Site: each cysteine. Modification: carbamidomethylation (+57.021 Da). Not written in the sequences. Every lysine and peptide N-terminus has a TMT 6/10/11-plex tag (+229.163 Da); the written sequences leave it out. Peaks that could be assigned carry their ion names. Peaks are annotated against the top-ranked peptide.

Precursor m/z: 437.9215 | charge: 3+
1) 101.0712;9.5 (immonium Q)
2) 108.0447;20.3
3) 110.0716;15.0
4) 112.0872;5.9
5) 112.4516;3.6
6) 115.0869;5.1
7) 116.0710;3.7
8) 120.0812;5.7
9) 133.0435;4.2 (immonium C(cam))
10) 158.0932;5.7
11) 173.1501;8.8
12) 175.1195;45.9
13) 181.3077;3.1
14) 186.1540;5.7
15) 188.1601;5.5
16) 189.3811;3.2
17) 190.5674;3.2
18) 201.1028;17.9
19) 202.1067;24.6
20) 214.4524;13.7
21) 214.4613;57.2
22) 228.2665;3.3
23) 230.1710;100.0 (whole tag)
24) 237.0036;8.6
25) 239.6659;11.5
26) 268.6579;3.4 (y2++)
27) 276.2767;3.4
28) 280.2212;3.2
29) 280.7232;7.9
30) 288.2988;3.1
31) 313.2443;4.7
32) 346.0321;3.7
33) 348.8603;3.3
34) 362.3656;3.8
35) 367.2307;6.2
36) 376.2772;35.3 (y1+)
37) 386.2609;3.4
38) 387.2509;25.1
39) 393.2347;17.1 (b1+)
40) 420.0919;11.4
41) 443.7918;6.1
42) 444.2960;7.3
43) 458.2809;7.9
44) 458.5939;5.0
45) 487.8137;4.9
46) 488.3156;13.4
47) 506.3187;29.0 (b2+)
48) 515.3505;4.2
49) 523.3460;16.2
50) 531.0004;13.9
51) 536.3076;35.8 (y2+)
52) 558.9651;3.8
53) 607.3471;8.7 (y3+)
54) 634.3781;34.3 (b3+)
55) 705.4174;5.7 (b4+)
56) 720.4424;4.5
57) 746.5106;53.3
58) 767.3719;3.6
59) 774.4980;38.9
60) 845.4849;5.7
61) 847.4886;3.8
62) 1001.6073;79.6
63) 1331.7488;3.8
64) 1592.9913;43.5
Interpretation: YIQAACK
Estimated probability: 99%
Lower-ranked matches: nothing close
PTMs: only the fixed ones
Molecular formula: C53[13C]8H100N12[15N]2O15S
Monoisotopic mass: 1310.7422 Da
Precursor mass error: +0.3 ppm
Intensity explained: 30%
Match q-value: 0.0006

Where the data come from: This sample is of Homo sapiens origin. Sample details: strain: iPSC line with NKX2-1 GFP and SFTPC tdTomato reporters; material: iPSC-derived alveolar epithelial type 2 cells; genotype: doxycycline-inducible KRAS G12D in AAVS1; extract: whole proteome; tmt mix: doxycycline vs vehicle. For digestion, trypsin was used. MS instrument: Q Exactive HF-X. The software merged each recognised isotope cluster into one peak at charge 1.